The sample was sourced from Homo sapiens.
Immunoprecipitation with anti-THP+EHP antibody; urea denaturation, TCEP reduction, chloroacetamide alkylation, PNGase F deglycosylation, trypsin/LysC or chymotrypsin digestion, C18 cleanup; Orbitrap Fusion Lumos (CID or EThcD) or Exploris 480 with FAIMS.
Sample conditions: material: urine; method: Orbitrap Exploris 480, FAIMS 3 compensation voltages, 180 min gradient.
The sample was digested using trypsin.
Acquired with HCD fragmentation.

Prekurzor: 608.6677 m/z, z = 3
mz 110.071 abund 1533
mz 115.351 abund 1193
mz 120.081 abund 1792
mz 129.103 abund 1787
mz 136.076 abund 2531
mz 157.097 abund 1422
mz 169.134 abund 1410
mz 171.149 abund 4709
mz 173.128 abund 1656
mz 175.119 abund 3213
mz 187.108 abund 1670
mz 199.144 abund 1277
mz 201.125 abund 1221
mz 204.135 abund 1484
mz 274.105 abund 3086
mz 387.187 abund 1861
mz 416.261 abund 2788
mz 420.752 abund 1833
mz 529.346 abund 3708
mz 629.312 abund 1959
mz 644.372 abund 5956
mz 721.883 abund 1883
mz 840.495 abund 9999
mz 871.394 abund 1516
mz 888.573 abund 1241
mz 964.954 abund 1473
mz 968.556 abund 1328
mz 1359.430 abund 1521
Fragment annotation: 175.119 [y1] | 274.105 [b3] | 387.187 [b4] | 416.261 [y4] | 420.752 [y8++] | 529.346 [y5] | 629.312 [b6] | 644.372 [y6] | 840.495 [y8] | 968.556 [y9]
Peptide call: TGDLLEVQQPVDLGALR - secure
PTMs: none; Share of listed intensity explained: 53%; Bonds covered: 9 of 16; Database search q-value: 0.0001; Protein match: 5-oxoprolinase (OPLAH, O14841); Position in protein: 157-173